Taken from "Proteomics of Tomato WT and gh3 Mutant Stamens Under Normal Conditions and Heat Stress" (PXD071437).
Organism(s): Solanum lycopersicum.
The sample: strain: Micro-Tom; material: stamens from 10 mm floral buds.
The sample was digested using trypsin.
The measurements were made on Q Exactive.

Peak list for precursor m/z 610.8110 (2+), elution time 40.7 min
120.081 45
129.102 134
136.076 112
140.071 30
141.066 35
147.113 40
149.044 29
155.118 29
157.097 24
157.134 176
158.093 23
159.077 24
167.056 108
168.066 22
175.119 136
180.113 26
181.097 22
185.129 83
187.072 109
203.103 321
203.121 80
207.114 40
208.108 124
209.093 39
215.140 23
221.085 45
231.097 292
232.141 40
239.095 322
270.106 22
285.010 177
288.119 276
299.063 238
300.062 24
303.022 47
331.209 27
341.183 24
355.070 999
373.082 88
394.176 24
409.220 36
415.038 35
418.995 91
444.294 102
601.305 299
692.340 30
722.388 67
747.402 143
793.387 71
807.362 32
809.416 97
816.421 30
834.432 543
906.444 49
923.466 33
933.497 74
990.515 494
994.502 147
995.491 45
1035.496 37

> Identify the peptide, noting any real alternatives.
* TEGVSSTDIVGR 99%

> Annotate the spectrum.
834.432: y8; 990.515: y10; 203.103: a2; 231.097: b2; 288.119: b3; 747.402: y7; 175.119: y1; 444.294: y4; 933.497: y9; 232.141: y2; 816.421: y8-H2O; 331.209: y3; 158.093: y1-NH3; 270.106: b3-H2O

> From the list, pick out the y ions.
y1, y2, y3, y4, y7, y8, y9 and y10.